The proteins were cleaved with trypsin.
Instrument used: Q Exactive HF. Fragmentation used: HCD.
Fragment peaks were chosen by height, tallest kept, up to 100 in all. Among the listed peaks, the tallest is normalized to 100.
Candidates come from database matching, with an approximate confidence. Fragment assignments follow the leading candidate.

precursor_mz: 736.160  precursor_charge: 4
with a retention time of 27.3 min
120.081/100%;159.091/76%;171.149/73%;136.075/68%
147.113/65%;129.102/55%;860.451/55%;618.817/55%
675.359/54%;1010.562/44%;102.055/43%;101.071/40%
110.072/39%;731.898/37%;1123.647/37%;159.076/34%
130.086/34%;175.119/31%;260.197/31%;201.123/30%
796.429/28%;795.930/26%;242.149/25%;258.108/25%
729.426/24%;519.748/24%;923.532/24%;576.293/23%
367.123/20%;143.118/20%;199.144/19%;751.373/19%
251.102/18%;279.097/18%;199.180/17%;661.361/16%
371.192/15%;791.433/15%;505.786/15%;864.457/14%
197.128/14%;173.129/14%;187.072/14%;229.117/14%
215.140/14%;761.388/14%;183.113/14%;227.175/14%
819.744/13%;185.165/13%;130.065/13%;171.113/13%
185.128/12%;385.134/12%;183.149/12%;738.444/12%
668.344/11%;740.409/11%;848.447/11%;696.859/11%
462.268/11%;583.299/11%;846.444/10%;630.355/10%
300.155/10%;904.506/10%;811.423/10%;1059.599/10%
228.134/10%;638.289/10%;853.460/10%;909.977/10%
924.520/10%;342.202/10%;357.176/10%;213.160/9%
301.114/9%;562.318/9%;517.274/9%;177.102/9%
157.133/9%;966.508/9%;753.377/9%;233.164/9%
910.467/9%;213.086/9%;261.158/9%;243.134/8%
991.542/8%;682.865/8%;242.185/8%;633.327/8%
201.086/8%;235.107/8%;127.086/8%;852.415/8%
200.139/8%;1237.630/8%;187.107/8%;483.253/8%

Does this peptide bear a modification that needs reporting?
None to report.

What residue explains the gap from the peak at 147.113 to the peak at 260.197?
Peak-to-peak difference 113.084; matches leucine or isoleucine (L/I), residue mass 113.084.

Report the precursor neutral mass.
Result 2940.611 Da; calc: (m/z − 1.00728) × 4.

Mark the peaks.
147.113  y1 +K
260.197  y2 +L
738.444  y6
923.532  y8 +GQ
462.268  y8^2+
1010.562  y9 +S
505.786  y9^2+
1123.647  y10 +L
740.409  y13^2+ +QEV
199.144  b2 +VV
583.299  b9^2+
618.817  b10^2+ +A
675.359  b11^2+ +I
731.898  b12^2+ +I
795.930  b13^2+ +Q
860.451  b14^2+ +E
909.977  b15^2+ +V
129.102  y1-18
130.086  y1-17
242.185  y2-18
171.149  a2
157.133  internal AI-28
173.129  internal LS-28
183.113  internal LS-18
185.128  internal AI
185.165  internal VL-28
199.180  internal II-28
201.086  internal EA
201.123  internal LS
213.160  internal VL
227.175  internal II
229.117  internal EV
242.149  internal IQ
258.108  internal QE
342.202  internal EVL
357.176  internal QEV
371.192  internal IQE
101.071  immonium Q
102.055  immonium E
110.072  immonium H
120.081  immonium F
159.091  immonium W
796.429  b13^2+ M+1

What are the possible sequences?
1. VVWHNRPFEAIIQEVLSGQHDLLLK, 90%